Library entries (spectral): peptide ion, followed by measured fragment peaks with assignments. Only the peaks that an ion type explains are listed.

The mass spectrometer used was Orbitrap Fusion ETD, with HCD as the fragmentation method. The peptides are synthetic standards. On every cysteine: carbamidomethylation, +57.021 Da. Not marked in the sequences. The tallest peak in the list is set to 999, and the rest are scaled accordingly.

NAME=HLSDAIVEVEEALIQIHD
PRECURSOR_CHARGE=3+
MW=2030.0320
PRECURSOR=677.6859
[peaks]
(102.055, 188) "Imm-E"
(110.071, 154) "Imm-H"
(173.131, 30) "LS-CO internal"
(183.113, 38) "LS-H2O internal"
(185.127, 50) "AI internal"
(201.123, 164) "LS internal"
(214.156, 32) "IQ-CO internal"
(223.155, 127) "a2"
(227.174, 38) "LI internal"
(229.118, 370) "VE internal"
(242.150, 68) "IQ internal"
(251.150, 731) "b2"
(259.093, 184) "EE internal"
(271.104, 653) "y2"
(330.127, 51) "EEA internal"
(355.237, 66) "LIQ internal"
(358.161, 193) "EVE internal"
(368.703, 134) "b7++"
(379.215, 33) "QIH internal"
(384.188, 261) "y3"
(433.223, 369) "b8++"
(443.216, 48) "EEAL internal"
(482.761, 331) "b9++"
(494.236, 174) "y4-H2O"
(495.223, 74) "y4-NH3"
(512.244, 421) "y4"
(524.244, 233) "b5"
(547.284, 313) "b10++"
(611.798, 237) "b11++"
(612.308, 72) "b11++ 13C"
(625.329, 508) "y5"
(637.329, 922) "b6"
(708.407, 51) "a7"
(736.400, 592) "b7"
(738.412, 437) "y6"
(751.389, 51) "b14-H2O++"
(809.448, 323) "y7"
(865.442, 999) "b8"
(938.487, 240) "y8"
(1067.536, 282) "y9"
(1093.547, 198) "b10"
(1166.600, 46) "y10"
(1222.595, 48) "b11"
(1293.630, 136) "b12"
Posterior probability: 0.99

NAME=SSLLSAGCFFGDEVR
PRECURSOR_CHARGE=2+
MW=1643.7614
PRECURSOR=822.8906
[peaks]
(120.081, 219) "Imm-F"
(133.043, 31) "Imm-C(cam)"
(175.070, 31) "b2"
(175.119, 175) "y1"
(270.145, 554) "b3-H2O"
(288.155, 456) "b3"
(373.241, 51) "a4"
(401.235, 49) "b4"
(403.229, 78) "y3"
(575.280, 227) "y5"
(679.325, 59) "y12++"
(722.349, 241) "y6"
(779.374, 48) "y14++"
(869.413, 196) "y7"
(1029.452, 195) "y8"
(1086.464, 877) "y9"
(1157.498, 546) "y10"
(1244.533, 999) "y11"
(1357.624, 148) "y12"
Posterior probability: 0.99

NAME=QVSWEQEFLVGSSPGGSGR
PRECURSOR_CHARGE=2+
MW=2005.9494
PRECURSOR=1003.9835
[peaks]
(101.071, 16) "a1"
(159.092, 62) "Imm-W"
(175.119, 23) "y1"
(200.139, 167) "a2"
(228.133, 89) "b2"
(232.139, 18) "y2"
(240.097, 16) "EQ-H2O internal"
(258.107, 20) "EQ internal"
(274.118, 34) "SW internal"
(297.156, 63) "b3-H2O"
(315.167, 69) "b3"
(319.169, 20) "y3"
(403.162, 29) "SWE internal"
(405.175, 24) "QEF internal"
(444.189, 21) "WEQ internal"
(483.233, 26) "b4-H2O"
(484.215, 57) "b4-NH3"
(501.240, 24) "b4"
(530.268, 313) "y6"
(612.274, 24) "b5-H2O"
(613.262, 35) "b5-NH3"
(617.303, 144) "y7"
(630.282, 30) "b5"
(704.332, 149) "y8"
(741.331, 30) "b6-NH3"
(761.353, 999) "y9"
(860.423, 421) "y10"
(869.390, 26) "b7-H2O"
(870.362, 119) "b7-NH3"
(887.393, 59) "b7"
(973.509, 300) "y11"
(994.974, 426) "parent-H2O++"
(1017.426, 33) "b8-NH3"
(1034.453, 61) "b8"
(1120.577, 284) "y12"
(1147.535, 25) "b9"
(1246.620, 27) "b10"
(1249.625, 192) "y13"
(1360.636, 35) "y14-NH3"
(1377.667, 177) "y14"
(1506.721, 119) "y15"
(1692.775, 35) "y16"
(1779.849, 103) "y17"
(1780.829, 24) "y17 13C"
Posterior probability: 0.99

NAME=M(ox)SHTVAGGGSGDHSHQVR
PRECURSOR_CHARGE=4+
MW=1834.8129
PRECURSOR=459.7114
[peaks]
(101.071, 46) "Imm-Q"
(110.071, 353) "Imm-H"
(115.050, 57) "GG internal"
(175.119, 94) "y1"
(341.498, 93) "y9+++"
(360.500, 90) "y10+++"
(382.204, 133) "y6++"
(402.249, 146) "y3"
(468.227, 140) "y8++"
(468.724, 145) "y8++ 13C"
(473.184, 161) "b4"
(511.743, 429) "y9++"
(539.310, 91) "y4"
(540.252, 378) "y10++"
(568.764, 382) "y11++"
(569.265, 391) "y11++ 13C"
(572.253, 290) "b5"
(588.276, 103) "y12-H2O++"
(588.776, 125) "y12-NH3++"
(597.274, 999) "y12++"
(626.340, 94) "y5"
(632.791, 501) "y13++"
(643.283, 112) "b6"
Posterior probability: 0.99